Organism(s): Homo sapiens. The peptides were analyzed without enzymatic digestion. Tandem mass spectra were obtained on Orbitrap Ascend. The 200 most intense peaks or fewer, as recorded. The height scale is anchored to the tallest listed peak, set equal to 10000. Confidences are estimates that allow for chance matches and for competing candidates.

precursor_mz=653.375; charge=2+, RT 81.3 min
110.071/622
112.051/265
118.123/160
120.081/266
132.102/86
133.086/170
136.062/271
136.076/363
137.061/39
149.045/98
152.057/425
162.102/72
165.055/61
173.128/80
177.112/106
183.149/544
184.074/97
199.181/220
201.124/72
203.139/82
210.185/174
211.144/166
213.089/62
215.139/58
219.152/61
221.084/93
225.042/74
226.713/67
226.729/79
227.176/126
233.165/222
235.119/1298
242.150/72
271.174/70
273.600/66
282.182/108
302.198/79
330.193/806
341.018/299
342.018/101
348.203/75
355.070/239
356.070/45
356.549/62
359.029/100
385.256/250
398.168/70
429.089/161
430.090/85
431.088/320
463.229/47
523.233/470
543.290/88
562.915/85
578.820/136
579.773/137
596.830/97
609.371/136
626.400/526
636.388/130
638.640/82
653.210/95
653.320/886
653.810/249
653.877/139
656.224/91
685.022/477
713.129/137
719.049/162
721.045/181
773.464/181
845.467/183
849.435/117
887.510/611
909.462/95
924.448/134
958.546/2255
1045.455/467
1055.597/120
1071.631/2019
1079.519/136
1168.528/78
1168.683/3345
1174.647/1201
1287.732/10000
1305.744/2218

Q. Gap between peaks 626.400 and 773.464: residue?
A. The residue mass of phenylalanine (F) is 147.068, which matches the gap of 147.064.

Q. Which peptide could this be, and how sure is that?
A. HPIANFPLQRL, firm, 99%

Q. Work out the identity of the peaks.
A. y10 (1168.683); y8 (958.546); prec (1305.744); y9 (1071.631); b2 (235.119); b10 (1174.647); b3-H2O (330.193); H immonium (110.071); y7 (887.510); int PI-CO (183.149); y5 (626.400); F immonium (120.081); y6 (773.464); int PI (211.144); y5-NH3 (609.371); b10-H2O++ (578.820); int PIA (282.182); int PIANF (543.290); y1 (132.102); b3 (348.203); int LQ (242.150); y2-NH3 (271.174)

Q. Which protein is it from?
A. Nucleolar protein 9 (NOP9, Q86U38), residues 362 to 372.

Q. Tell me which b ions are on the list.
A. b2, b3 and b10.

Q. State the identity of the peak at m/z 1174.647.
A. Peak m/z 1174.647 -> b10: the first 10 residues (HPIANFPLQR), charge 1+.